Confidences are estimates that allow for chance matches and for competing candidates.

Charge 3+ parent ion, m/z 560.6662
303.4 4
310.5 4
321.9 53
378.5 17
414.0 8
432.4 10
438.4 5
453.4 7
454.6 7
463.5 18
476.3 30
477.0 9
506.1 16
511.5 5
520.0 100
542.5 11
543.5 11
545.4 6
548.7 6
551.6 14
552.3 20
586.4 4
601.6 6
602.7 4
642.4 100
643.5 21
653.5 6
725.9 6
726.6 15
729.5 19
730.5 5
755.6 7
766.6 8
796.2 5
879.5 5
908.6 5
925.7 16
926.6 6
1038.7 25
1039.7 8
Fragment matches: 303.4 [y2 +QR]; 432.4 [y3 +E]; 545.4 [y4 +I]; 642.4 [y5 +P]; 321.9 [y5++]; 755.6 [y6 +I]; 378.5 [y6++]; 476.3 [y8++ +PV]; 729.5 [b6]; 414.0 [b7++ +P]; 925.7 [b8 +V]; 463.5 [b8++]; 1038.7 [b9 +I]; 520.0 [b9++]; 908.6 [b8-NH3]; 643.5 [y5 13C]; 730.5 [b6 13C]; 926.6 [b8 13C]; 1039.7 [b9 13C]
Peptide call: LYKPNIPVIPIEQR
Confidence: 99%
Molecular formula: C79H130N20O20
Calculated monoisotopic mass: 1678.9770 Da
Explained intensity: 72%
Bonds covered: 7 of 13
Observed mass: 1678.977 Da
Stretches of unproven order: L1-I6, Q13-R14

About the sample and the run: The study's record names Bathymodiolus thermophilus and Bathymodiolus azoricus. Sample conditions: material: gill tissue. Protein digestion was performed with trypsin. Fragments were measured at unit resolution, so match them within 0.5 m/z.